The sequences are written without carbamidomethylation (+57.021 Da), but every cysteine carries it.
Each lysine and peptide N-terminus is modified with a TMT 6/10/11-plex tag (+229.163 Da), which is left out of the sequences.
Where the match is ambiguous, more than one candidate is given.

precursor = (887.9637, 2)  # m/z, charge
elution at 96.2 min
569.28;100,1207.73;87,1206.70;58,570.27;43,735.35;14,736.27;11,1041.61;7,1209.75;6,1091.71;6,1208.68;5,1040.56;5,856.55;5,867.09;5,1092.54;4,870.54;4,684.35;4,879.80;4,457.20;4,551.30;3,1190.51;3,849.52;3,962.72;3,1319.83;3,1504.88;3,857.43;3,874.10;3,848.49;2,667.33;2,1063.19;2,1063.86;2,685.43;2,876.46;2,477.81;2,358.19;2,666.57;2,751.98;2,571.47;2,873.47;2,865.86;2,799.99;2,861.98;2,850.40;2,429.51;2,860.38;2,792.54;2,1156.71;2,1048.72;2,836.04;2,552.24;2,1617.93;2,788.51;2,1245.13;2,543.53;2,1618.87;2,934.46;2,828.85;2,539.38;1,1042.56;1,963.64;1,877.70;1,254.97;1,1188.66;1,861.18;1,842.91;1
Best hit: AGVYDNIEDPSIPR
ID confidence: 99%
Chemical formula: C75[13C]4H124N19[15N]O26 | Calculated monoisotopic mass: 1773.9100 Da | Share of listed intensity explained: 55% | Bonds covered: 6 of 13 | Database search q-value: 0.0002 | Taxon: Paratrimastix pyriformis | Neutral mass: 1773.913 Da | Residues the ladder does not order: A1-V3, Y4-D5, P10-R14
Ions assigned: b3 at 457.20, y5-H2O at 551.30, y5 at 569.28, y5 M+1 at 570.27, y6-NH3 at 667.33, y6 at 684.35, y6 M+1 at 685.43, b5 at 735.35, b6 at 849.52, b6 M+1 at 850.40, b7 at 962.72, b7 M+1 at 963.64, y9 at 1040.56, b8 at 1091.71, b8 M+1 at 1092.54, b9 at 1206.70

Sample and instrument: The sample was obtained from Paratrimastix pyriformis. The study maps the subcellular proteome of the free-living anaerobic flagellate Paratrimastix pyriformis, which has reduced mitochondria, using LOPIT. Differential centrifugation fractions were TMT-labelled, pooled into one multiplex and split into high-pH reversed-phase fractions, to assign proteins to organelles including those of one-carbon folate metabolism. The sample: material: cells; tmt channels: differential centrifugation subcellular fractions (LOPIT). Digested with trypsin. Fragmentation by CID; spectra measured on Orbitrap Fusion. The fragment scans are low resolution (about ±0.5 m/z).